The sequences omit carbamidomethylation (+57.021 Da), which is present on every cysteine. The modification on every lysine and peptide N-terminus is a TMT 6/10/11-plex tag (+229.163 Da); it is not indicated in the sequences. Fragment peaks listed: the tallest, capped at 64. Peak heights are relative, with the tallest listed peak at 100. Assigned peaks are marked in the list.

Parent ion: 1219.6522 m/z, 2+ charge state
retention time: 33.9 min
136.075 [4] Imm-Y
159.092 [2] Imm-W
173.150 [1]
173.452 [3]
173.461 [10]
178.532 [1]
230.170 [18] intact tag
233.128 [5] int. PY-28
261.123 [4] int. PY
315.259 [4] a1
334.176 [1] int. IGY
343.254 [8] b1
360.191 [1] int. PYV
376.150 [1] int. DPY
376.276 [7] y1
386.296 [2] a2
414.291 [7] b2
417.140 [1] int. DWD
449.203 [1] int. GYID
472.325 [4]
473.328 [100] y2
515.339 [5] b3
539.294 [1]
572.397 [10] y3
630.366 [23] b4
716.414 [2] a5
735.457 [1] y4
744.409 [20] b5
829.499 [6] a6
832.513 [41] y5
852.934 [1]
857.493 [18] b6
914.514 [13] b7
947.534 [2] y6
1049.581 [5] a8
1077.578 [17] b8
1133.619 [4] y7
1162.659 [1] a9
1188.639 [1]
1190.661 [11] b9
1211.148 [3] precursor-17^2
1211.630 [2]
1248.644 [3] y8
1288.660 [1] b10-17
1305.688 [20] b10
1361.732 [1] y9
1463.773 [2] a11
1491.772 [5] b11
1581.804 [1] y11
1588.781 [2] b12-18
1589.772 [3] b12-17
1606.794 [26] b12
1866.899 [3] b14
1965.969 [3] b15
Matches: {"LATDNIGYIDWDPYVPK": 0.99}
Precursor mass error: -1.5 ppm
Cleavages seen: 16 of 16
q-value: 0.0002
Organism: Homo sapiens
Neutral mass: 2437.290 Da
Order taken from the database: none

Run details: The specimen is from Homo sapiens. The sample was digested using trypsin. Fragment spectra were generated by HCD and measured on Orbitrap Fusion.